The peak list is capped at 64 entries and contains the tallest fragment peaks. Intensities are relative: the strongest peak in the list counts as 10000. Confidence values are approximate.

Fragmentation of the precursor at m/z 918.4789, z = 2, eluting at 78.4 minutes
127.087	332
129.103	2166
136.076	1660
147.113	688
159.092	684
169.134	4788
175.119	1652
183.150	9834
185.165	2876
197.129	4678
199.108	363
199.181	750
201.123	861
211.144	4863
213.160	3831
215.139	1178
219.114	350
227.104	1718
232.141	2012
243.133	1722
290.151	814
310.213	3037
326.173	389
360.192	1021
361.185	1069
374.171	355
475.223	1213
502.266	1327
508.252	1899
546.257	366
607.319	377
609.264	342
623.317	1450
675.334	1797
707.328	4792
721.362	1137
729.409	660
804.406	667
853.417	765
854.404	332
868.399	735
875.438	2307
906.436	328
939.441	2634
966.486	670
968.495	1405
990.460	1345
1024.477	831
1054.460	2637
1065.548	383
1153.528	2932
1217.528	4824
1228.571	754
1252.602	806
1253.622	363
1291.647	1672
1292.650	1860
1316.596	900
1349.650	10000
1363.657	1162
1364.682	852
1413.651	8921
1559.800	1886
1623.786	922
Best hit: IVPIPVYDAM[Oxidation]NVFEGR
Certainty: 0.90
Modified residues: oxidation on M10 | Formula: C84H130N20O24S | Theoretical neutral mass: 1834.9288 Da | Intensity explained: 56% | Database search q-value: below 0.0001 | From protein: ALIX V-shaped domain-containing protein (DPMN_056792, A0A9D4HTJ0) | Residues: 21-36 | Species: Dreissena polymorpha | Observed mass: 1834.943 Da
Assigned peaks:
136.076: immonium Y
175.119: y1
185.165: a2
213.160: b2
232.141: y2
310.213: b3
360.192: PVY internal
361.185: y3
508.252: y4
546.257: PVYDA internal
607.319: y5
609.264: y10 2+
675.334: y12-CH4SO 2+
707.328: y12 2+
721.362: y6
804.406: y7-CH4SO
853.417: y15-NH3 2+
868.399: y7
875.438: y8-CH4SO
939.441: y8
990.460: y9-CH4SO
1054.460: y9
1153.528: y10-CH4SO
1217.528: y10
1252.602: y11-CH4SO
1316.596: y11
1349.650: y12-CH4SO
1413.651: y12
1623.786: y14

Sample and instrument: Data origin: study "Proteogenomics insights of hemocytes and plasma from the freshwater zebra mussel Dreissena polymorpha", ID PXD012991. Material from Dreissena polymorpha was analysed. The protein sample was treated with trypsin for digestion. Note that the instrument was Q Exactive.